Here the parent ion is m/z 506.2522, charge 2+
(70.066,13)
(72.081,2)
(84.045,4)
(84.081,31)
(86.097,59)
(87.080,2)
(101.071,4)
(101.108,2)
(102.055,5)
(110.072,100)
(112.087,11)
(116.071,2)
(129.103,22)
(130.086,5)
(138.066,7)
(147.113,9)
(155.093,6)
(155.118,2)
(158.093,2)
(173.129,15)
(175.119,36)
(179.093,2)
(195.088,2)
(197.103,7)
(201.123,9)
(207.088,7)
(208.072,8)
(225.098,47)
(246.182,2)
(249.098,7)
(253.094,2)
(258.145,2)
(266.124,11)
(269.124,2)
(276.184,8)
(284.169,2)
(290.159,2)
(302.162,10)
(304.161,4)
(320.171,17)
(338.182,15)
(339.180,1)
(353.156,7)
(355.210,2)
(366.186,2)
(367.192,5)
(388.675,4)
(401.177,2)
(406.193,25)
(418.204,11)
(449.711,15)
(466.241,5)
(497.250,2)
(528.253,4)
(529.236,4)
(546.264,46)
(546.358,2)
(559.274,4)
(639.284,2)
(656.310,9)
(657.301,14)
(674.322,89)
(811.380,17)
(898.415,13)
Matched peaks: y1 at 175.119, y2 at 304.161, y3 at 418.204, y4 at 546.264, y5 at 674.322, y6 at 811.380, y6 2+ at 406.193, y7 at 898.415, y7 2+ at 449.711, b2 at 201.123, b3 at 338.182, b4 at 466.241, y1-NH3 at 158.093, y3-NH3 at 401.177, y4-H2O at 528.253, y4-NH3 at 529.236, y5-H2O at 656.310, y5-NH3 at 657.301, b3-H2O at 320.171, a2 at 173.129, prec-H2O 2+ at 497.250, int. SH-CO at 197.103, int. SH-H2O at 207.088, int. SH at 225.098, int. HQ at 266.124, int. SHQ at 353.156, immonium E-H2O at 84.045, immonium L/I at 86.097, immonium Q at 101.071, immonium E at 102.055, immonium H at 110.072, immonium R-NH3 at 112.087
Plausible peptides:
1. ISHQQNER | confident, 99%
Modifications: none
Calculated mass: 1010.4894 Da
Matched intensity: 78%
Cleavages seen: 7 of 7
Residues the ladder does not order: none

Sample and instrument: The sample is from Homo sapiens. Recorded for this sample: material: cell line; strain: OVCAR3. Proteolysis: trypsin. Fragmentation | HCD.